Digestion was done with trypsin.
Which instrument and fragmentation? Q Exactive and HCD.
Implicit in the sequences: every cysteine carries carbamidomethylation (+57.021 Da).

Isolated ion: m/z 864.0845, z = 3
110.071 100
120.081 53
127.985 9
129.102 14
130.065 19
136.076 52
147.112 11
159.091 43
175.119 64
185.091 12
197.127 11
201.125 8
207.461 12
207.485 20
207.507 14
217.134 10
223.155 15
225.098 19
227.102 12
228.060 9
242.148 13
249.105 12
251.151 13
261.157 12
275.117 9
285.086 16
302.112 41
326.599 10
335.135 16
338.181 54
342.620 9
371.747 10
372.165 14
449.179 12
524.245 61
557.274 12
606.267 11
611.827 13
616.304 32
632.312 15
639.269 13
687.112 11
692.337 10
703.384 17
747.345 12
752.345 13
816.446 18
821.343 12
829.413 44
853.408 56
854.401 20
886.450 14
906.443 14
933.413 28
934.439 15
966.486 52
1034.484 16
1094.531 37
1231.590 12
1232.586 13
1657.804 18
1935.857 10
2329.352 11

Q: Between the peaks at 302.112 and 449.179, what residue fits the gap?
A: That is a gap of 147.067, so it matches phenylalanine (F) (residue mass 147.068).

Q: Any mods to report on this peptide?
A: Negative.

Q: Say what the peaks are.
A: 110.071 Imm-H; 175.119 y1; 524.245 y4; 853.408 y7; 338.181 SHL internal; 120.081 Imm-F; 966.486 y8; 829.413 y14²⁺; 159.091 Imm-W; 302.112 b2; 1094.531 y9; 616.304 y10²⁺; 933.413 b7; 225.098 SH internal; 1657.804 y14; 372.165 FSH internal; 242.148 QL internal; 752.345 y6; 1232.586 y10 M+1; 639.269 y5; 1231.590 y10; 449.179 b3; 227.102 PE internal; 692.337 PESLHQ internal

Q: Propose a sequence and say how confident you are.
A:
* WDFFSHLPESLHQLTIDFSDR, very high

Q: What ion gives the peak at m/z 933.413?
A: m/z 933.413, ion b7, the first 7 residues (WDFFSHL), charge 1+.

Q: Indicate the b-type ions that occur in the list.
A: b2, b3 and b7.